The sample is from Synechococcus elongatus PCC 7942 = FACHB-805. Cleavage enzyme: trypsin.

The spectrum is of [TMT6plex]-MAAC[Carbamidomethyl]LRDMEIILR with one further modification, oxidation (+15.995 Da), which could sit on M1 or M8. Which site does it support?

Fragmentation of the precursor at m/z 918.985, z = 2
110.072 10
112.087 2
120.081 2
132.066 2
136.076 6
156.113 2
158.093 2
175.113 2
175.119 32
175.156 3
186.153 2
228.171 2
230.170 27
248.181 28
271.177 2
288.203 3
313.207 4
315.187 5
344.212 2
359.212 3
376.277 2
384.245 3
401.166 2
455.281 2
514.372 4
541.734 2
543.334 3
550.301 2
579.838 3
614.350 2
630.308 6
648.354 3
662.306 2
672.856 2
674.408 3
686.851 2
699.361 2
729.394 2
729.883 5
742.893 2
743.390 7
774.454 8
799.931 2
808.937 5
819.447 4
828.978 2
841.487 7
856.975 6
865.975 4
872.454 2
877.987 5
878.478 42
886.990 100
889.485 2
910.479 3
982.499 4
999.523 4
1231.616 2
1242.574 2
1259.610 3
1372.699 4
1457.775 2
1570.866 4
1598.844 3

M1, not M8, is consistent with y9(2+) at 579.838, y6 at 774.454 and y7 at 889.485. With the modification at M1, the peptide reads [TMT6plex]-M[Oxidation]AAC[Carbamidomethyl]LRDMEIILR.

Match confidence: 99%
Fragment assignments: 112.087 is immonium R-17, 158.093 is y1-17, 175.119 is y1, 230.170 is cleaved tag, 271.177 is y2-17, 288.203 is y2, 384.245 is b2-64, 455.281 is b3-64, 514.372 is y4, 579.838 is y9(2+), 662.306 is b9(2+), 774.454 is y6, 872.454 is y7-17, 886.990 is precursor-64(2+), 889.485 is y7, 910.479 is precursor-17(2+), 999.523 is b7-64, 1259.610 is b9-64, 1372.699 is y11-17